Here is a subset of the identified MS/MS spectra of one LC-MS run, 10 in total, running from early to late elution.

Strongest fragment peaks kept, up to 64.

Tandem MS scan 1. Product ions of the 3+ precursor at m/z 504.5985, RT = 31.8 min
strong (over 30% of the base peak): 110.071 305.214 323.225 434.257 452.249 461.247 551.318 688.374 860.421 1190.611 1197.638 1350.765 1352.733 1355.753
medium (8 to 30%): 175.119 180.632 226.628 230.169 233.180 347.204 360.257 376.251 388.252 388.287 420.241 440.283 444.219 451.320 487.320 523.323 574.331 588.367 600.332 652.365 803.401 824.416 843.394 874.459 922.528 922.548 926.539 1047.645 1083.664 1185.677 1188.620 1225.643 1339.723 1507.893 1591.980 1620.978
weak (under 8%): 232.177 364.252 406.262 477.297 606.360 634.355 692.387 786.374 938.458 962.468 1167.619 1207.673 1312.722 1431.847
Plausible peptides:
1) (+304.21)-M(+15.99)VTGDNINTAR (0.99)
Modifications: a TMTpro tag on the N-terminus and oxidation on M1
Molecular formula: C55[13C]7H107N17[15N]2O22S
Intensity explained: 37%
Precursor neutral mass: 1510.774 Da
Labelled peaks: {"452.249": "b1", "461.247": "y4", "305.214": "cleaved tag", "860.421": "y8", "551.318": "b2", "688.374": "y6", "588.367": "b3-CH4SO", "652.365": "b3", "175.119": "y1", "574.331": "y5", "843.394": "y8-NH3", "523.323": "a2", "444.219": "y4-NH3", "347.204": "y3", "803.401": "y7", "487.320": "b2-CH4SO", "824.416": "b5", "874.459": "b6-CH4SO", "634.355": "b3-H2O", "938.458": "b6", "786.374": "y7-NH3"}

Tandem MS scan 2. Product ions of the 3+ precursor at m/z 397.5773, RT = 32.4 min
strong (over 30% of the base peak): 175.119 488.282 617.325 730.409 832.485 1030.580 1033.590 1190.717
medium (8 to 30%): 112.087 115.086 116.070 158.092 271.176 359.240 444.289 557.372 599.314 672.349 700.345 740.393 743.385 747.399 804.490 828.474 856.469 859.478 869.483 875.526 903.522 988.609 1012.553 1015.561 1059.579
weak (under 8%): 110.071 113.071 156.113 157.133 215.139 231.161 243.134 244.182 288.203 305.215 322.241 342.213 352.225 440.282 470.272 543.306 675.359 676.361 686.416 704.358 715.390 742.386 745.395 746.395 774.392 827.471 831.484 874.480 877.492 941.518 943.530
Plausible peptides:
1) (+304.21)-RLEEALR (0.95)
2) (+304.21)-RLEEAIR (0.05)
I/L variants: identical fragment masses.
Modifications: a TMTpro tag on the N-terminus
Molecular formula: C45[13C]7H92N14[15N]2O15
Intensity explained: 49%
Precursor neutral mass: 1189.710 Da
Labelled peaks for the first candidate: {"1190.717": "precursor", "175.119": "y1", "730.409": "y6", "832.485": "b4", "617.325": "y5", "488.282": "y4", "359.240": "y3", "903.522": "b5", "158.092": "y1-NH3", "875.526": "a5", "112.087": "Imm-R-NH3", "804.490": "a4", "599.314": "y5-H2O", "557.372": "b2-NH3", "271.176": "y2-NH3", "231.161": "b1^2+", "288.203": "y2", "686.416": "b3-NH3", "352.225": "b3^2+", "470.272": "y4-H2O", "305.215": "cleaved tag", "342.213": "y3-NH3"}

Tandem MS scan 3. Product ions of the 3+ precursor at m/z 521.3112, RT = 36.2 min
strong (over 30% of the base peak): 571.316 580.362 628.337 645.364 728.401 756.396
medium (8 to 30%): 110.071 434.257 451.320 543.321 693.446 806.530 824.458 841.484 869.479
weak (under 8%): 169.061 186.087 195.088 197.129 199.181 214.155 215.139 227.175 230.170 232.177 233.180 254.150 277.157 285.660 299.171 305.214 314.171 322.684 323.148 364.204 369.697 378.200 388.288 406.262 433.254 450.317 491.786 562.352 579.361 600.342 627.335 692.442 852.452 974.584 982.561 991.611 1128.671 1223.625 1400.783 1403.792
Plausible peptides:
1) (+304.21)-EHGQLLEK(+304.21) (0.99)
Modifications: a TMTpro tag on the N-terminus and a TMTpro tag on K8
Molecular formula: C57[13C]14H118N14[15N]4O20
Intensity explained: 84%
Precursor neutral mass: 1560.912 Da
Labelled peaks: {"756.396": "b4", "628.337": "b3", "728.401": "a4", "571.316": "b2", "580.362": "y2", "693.446": "y3", "434.257": "b1", "451.320": "y1", "110.071": "Imm-H", "869.479": "b5", "543.321": "a2", "806.530": "y4", "841.484": "a5", "562.352": "y2-H2O", "186.087": "internal GQ", "600.342": "a3", "305.214": "cleaved tag", "369.697": "b4-H2O^2+", "406.262": "a1", "852.452": "b5-NH3", "991.611": "y6", "199.181": "internal LL-CO", "299.171": "internal GQL", "323.148": "internal HGQ", "1128.671": "y7", "195.088": "internal HG", "982.561": "b6", "277.157": "b2-H2O^2+", "974.584": "y6-NH3", "491.786": "b6^2+", "227.175": "internal LL"}

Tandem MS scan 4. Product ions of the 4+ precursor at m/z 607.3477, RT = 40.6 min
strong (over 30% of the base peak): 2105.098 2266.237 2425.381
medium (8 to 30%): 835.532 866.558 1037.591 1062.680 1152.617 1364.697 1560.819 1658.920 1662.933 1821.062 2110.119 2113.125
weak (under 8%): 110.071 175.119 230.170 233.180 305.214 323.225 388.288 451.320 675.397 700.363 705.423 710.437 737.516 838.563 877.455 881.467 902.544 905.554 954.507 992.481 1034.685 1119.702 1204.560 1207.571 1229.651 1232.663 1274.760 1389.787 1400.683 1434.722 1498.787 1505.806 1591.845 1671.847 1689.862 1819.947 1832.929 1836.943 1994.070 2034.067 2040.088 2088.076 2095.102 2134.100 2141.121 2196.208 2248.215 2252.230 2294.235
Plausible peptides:
1) (+304.21)-K(+304.21)EPVPDDSDLDRK(+304.21) (0.99)
Modifications: a TMTpro tag on the N-terminus, a TMTpro tag on K1 and a TMTpro tag on K13
Molecular formula: C87[13C]21H179N21[15N]6O34
Intensity explained: 25%
Precursor neutral mass: 2425.362 Da
Labelled peaks: {"1364.697": "y9", "1062.680": "b4", "1037.591": "y6", "1560.819": "y11", "835.532": "y4", "866.558": "b2", "1152.617": "y7", "1034.685": "a4", "1591.845": "b9", "705.423": "y3-NH3", "305.214": "cleaved tag", "1389.787": "b7", "451.320": "y1", "1274.760": "b6", "737.516": "b1", "1819.947": "b11", "1671.847": "y12-H2O", "838.563": "a2", "1689.862": "y12"}

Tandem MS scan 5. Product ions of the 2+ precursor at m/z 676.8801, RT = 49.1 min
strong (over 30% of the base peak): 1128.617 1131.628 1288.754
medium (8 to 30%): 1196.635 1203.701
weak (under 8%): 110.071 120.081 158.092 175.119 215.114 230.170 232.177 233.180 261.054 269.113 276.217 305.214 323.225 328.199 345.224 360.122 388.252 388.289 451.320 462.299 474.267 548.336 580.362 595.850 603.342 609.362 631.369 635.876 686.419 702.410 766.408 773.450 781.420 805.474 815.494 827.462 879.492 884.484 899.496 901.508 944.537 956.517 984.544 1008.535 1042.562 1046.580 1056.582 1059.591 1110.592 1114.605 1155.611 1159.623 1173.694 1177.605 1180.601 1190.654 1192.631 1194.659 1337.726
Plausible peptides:
1) (+304.21)-M(+15.99)QSVIELGR (0.90)
Modifications: a TMTpro tag on the N-terminus and oxidation on M1
Molecular formula: C51[13C]7H102N14[15N]2O18S
Intensity explained: 13%
Precursor neutral mass: 1351.746 Da
Labelled peaks: {"345.224": "y3", "175.119": "y1", "944.537": "b6-CH4SO", "901.508": "y8", "305.214": "cleaved tag", "702.410": "b4-CH4SO", "773.450": "y7", "766.408": "b4", "815.494": "b5-CH4SO", "1008.535": "b6", "158.092": "y1-NH3", "686.419": "y6", "884.484": "y8-NH3", "328.199": "y3-NH3", "215.114": "y2-NH3", "603.342": "b3-CH4SO", "879.492": "b5", "474.267": "y4"}

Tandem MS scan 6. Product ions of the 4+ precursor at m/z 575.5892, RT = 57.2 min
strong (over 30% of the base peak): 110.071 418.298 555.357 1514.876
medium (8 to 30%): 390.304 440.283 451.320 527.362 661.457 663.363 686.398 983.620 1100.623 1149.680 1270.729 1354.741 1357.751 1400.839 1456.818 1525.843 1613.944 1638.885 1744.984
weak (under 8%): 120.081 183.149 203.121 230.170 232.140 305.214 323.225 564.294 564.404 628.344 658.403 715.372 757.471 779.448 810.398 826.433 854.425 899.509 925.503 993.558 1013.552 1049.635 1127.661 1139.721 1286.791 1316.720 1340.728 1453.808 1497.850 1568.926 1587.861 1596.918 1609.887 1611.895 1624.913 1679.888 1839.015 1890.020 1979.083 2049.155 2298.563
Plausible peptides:
1) (+304.21)-IHMVNNFRPPQPLK(+304.21) (0.99)
Modifications: a TMTpro tag on the N-terminus and a TMTpro tag on K14
Molecular formula: C93[13C]14H173N25[15N]4O24S
Intensity explained: 64%
Precursor neutral mass: 2298.328 Da
Labelled peaks: {"555.357": "b2", "110.071": "Imm-H", "418.298": "b1", "1514.876": "y10", "1613.944": "y11", "661.457": "y3", "451.320": "y1", "686.398": "b3", "527.362": "a2", "1638.885": "b11", "983.620": "y6", "1400.839": "y9", "1744.984": "y12", "390.304": "a1", "305.214": "cleaved tag", "1286.791": "y8", "1316.720": "b8", "564.404": "y2", "1497.850": "y10-NH3", "120.081": "Imm-F", "899.509": "b5", "1596.918": "y11-NH3", "658.403": "a3", "1013.552": "b6", "1139.721": "y7"}

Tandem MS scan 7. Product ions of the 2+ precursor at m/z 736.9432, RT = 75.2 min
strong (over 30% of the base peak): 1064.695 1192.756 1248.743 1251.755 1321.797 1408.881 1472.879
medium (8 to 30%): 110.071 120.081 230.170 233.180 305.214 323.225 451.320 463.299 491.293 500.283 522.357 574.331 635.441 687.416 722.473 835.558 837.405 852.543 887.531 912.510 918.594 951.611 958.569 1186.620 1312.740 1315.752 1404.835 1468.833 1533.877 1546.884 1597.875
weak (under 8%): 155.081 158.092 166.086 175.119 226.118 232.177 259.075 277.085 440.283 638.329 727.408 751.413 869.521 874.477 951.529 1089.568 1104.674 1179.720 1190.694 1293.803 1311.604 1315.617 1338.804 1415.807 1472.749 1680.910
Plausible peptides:
1) (+304.21)-WM(+15.99)LSLAK(+304.21) (0.99)
Modifications: a TMTpro tag on the N-terminus, oxidation on M2 and a TMTpro tag on K7
Molecular formula: C56[13C]14H115N11[15N]4O16S
Intensity explained: 27%
Precursor neutral mass: 1471.872 Da
Labelled peaks: {"1472.879": "precursor", "451.320": "y1", "491.293": "b1", "463.299": "a1", "722.473": "y4", "522.357": "y2", "918.594": "y6-CH4SO", "305.214": "cleaved tag", "958.569": "b6-CH4SO", "635.441": "y3", "835.558": "y5", "887.531": "b5-CH4SO", "687.416": "b3-CH4SO", "574.331": "b2-CH4SO", "638.329": "b2", "751.413": "b3", "951.529": "b5"}

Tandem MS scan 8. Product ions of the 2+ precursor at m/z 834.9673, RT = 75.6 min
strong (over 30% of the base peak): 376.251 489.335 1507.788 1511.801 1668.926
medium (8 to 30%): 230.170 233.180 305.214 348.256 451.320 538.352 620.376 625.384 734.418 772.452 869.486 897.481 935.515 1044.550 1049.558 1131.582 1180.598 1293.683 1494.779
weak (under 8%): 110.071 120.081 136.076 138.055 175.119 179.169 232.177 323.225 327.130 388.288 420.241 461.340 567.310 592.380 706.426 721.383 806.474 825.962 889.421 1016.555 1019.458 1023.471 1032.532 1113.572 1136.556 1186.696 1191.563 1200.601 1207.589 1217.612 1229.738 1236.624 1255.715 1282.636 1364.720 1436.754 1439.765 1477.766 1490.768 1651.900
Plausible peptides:
1) (+304.21)-AIMNYFSSK(+304.21) (0.99)
Modifications: a TMTpro tag on the N-terminus and a TMTpro tag on K9
Molecular formula: C64[13C]14H123N13[15N]4O20S
Intensity explained: 65%
Precursor neutral mass: 1667.920 Da
Labelled peaks: {"1668.926": "precursor", "376.251": "b1", "489.335": "b2", "734.418": "b4", "897.481": "b5", "625.384": "y3", "772.452": "y4", "1044.550": "b6", "1180.598": "y7", "620.376": "b3", "451.320": "y1", "1049.558": "y6", "935.515": "y5", "538.352": "y2", "305.214": "cleaved tag", "869.486": "a5", "348.256": "a1", "1293.683": "y8", "1131.582": "b7", "1016.555": "a6", "461.340": "a2", "706.426": "a4", "1200.601": "b8-H2O", "136.076": "Imm-Y", "120.081": "Imm-F", "825.962": "precursor-H2O^2+", "592.380": "a3", "1032.532": "y6-NH3", "1113.572": "b7-H2O"}

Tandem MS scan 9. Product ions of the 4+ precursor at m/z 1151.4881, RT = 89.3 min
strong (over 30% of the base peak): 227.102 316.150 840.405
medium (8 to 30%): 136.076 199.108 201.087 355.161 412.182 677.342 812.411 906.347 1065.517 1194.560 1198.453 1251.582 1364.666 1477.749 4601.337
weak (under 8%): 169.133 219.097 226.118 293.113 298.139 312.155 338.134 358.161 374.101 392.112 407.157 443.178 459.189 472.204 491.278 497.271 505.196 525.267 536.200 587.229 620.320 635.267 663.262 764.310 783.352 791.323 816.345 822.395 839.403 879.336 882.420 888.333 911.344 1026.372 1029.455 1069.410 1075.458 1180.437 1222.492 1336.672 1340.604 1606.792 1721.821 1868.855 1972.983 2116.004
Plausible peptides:
1) (+304.21)-GEEGYPQEGILEDM(+15.99)PVDPSSEAYEM(+15.99)PSEEGYQDYEPEA (0.90)
Modifications: a TMTpro tag on the N-terminus, oxidation on M14 and oxidation on M25
Molecular formula: C191[13C]7H285N41[15N]2O79S2
Intensity explained: 83%
Precursor neutral mass: 4601.923 Da
Labelled peaks: {"840.405": "b5", "316.150": "y3", "227.102": "internal EP", "1251.582": "b9", "1364.666": "b10", "1194.560": "b8", "199.108": "internal EP-CO", "812.411": "a5", "136.076": "Imm-Y", "201.087": "y2-H2O", "1065.517": "b7", "677.342": "b4", "1477.749": "b11", "412.182": "internal PQEG", "355.161": "internal PQE", "312.155": "internal PVD", "226.118": "internal PQ", "620.320": "b3", "219.097": "y2", "1336.672": "a10", "1721.821": "b13", "635.267": "internal PSSEAY", "2116.004": "b17-CH4SO", "1606.792": "b12", "443.178": "internal PSEE", "505.196": "internal LEDM(+15.99)", "298.139": "y3-H2O", "822.395": "b5-H2O", "1868.855": "b14", "407.157": "internal YQD", "525.267": "internal PQEGI", "491.278": "b2", "358.161": "internal LED", "459.189": "internal DM(+15.99)PV", "374.101": "internal EDM(+15.99)-H2O", "293.113": "internal YE", "663.262": "internal PSEEGY", "472.204": "internal PSSEA", "392.112": "internal EDM(+15.99)", "536.200": "internal QDYE"}

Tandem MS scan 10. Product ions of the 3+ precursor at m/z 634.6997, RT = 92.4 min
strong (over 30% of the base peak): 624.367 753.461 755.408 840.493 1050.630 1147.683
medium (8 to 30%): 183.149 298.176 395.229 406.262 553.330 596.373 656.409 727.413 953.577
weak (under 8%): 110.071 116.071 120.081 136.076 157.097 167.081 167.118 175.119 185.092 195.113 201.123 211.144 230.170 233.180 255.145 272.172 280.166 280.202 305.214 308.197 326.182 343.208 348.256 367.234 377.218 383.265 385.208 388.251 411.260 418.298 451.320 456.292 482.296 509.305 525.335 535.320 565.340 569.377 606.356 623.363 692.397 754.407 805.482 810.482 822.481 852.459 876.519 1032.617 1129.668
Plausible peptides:
1) (+304.21)-TFAMPPLSPSLIAPR (0.99)
Modifications: a TMTpro tag on the N-terminus
Molecular formula: C82[13C]7H145N19[15N]2O22S
Intensity explained: 95%
Precursor neutral mass: 1901.077 Da
Labelled peaks: {"624.367": "b3", "755.408": "b4", "1050.630": "y10", "753.461": "y7", "1147.683": "y11", "840.493": "y8", "553.330": "b2", "953.577": "y9", "727.413": "a4", "596.373": "a3", "656.409": "y6", "406.262": "b1", "298.176": "internal PLS", "395.229": "internal PPLS", "183.149": "internal PL-CO", "456.292": "y4", "308.197": "internal PPL", "343.208": "y3", "569.377": "y5", "1032.617": "y10-H2O", "255.145": "y2-NH3", "211.144": "internal PL", "822.481": "y8-H2O", "272.172": "y2", "120.081": "Imm-F", "185.092": "internal SP", "852.459": "b5", "280.166": "internal PLS-H2O", "305.214": "cleaved tag", "535.320": "b2-H2O", "157.097": "internal SP-CO", "175.119": "y1", "195.113": "internal PP", "326.182": "y3-NH3", "525.335": "a2", "167.118": "internal PP-CO", "565.340": "y11-H2O^2+", "1129.668": "y11-H2O", "201.123": "internal LS", "606.356": "b3-H2O", "411.260": "internal PSLI", "482.296": "internal PSLIA", "167.081": "internal SP-H2O", "385.208": "internal LSPS"}

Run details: This sample is of Rattus norvegicus origin. Conditions of this sample: material: hippocampus; time: aged (70 weeks old at start); tmt mix: ethanol gavage and water gavage rats; fraction: 23. Enzyme: trypsin. Note that the instrument was Q Exactive HF.